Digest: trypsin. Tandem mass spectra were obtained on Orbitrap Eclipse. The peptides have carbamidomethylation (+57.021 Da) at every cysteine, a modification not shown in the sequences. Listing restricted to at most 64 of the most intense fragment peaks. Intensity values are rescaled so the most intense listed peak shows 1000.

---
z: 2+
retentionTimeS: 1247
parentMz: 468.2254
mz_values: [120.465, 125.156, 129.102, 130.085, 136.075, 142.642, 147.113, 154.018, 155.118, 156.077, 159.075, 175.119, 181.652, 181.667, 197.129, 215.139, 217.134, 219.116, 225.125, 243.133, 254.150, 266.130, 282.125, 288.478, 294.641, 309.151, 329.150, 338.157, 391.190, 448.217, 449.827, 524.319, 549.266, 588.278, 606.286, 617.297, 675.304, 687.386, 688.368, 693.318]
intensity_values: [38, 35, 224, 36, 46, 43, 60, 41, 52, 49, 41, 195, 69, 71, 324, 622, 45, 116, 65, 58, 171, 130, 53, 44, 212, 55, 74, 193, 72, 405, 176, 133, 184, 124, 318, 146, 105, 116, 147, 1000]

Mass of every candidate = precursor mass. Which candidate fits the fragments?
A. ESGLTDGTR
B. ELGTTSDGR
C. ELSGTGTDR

C, ELSGTGTDR.

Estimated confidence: 99%
Peak labels: y1 (175.119), y3 (391.190), y4 (448.217), y5 (549.266), y6 (606.286), y7 (693.318), b2 (243.133), y5-H2O²⁺ (266.130), y6-H2O (588.278), y6-H2O²⁺ (294.641), y7-H2O (675.304), y7-H2O²⁺ (338.157), b2-H2O (225.125), a2 (215.139), internal GT (159.075)